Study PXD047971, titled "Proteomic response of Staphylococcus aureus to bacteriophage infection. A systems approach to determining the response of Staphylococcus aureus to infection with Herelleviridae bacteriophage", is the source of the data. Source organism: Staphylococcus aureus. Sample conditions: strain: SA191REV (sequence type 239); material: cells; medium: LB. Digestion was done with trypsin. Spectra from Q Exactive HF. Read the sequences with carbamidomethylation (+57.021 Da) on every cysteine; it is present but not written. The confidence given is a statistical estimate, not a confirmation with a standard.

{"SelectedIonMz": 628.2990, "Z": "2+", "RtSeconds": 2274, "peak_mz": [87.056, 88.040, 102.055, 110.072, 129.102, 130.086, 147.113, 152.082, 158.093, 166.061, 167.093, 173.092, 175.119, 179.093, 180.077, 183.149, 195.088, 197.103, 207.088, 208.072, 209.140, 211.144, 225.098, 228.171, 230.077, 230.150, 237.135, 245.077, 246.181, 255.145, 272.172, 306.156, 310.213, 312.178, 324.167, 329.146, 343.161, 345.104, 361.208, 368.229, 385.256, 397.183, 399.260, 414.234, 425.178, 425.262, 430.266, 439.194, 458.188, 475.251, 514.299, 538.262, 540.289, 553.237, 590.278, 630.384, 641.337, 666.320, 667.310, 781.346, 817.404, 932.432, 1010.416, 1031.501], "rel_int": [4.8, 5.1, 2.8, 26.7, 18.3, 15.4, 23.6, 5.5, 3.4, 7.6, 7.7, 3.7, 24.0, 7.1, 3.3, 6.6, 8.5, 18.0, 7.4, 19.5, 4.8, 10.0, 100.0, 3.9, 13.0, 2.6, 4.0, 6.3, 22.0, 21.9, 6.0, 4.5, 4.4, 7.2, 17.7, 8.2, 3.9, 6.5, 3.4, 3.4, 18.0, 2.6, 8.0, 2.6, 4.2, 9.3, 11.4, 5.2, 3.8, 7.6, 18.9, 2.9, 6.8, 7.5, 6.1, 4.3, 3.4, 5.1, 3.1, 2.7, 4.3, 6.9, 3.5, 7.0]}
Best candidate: SHVDNIDNDVK
Match probability: 99%
Mods: none
Monoisotopic mass: 1254.5840 Da
Precursor mass error: -0.5 ppm
Explained intensity: 59%
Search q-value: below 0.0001
Annotated peaks:
immonium N 87.056
immonium D 88.040
immonium H 110.072
y1-H2O 129.102
y1-NH3 130.086
y1 147.113
a2 197.103
b2-H2O 207.088
internal HV-CO 209.140
b2 225.098
y2-H2O 228.171
internal DN 230.077
internal HV 237.135
y2 246.181
b3-H2O 306.156
b3 324.167
internal VDN 329.146
internal DNI 343.161
internal DND 345.104
y3 361.208
b4 439.194
internal DNID 458.188
y4 475.251
b5 553.237
y5 590.278
b6 666.320
b7 781.346
y7 817.404
y8 932.432
b9 1010.416
y9 1031.501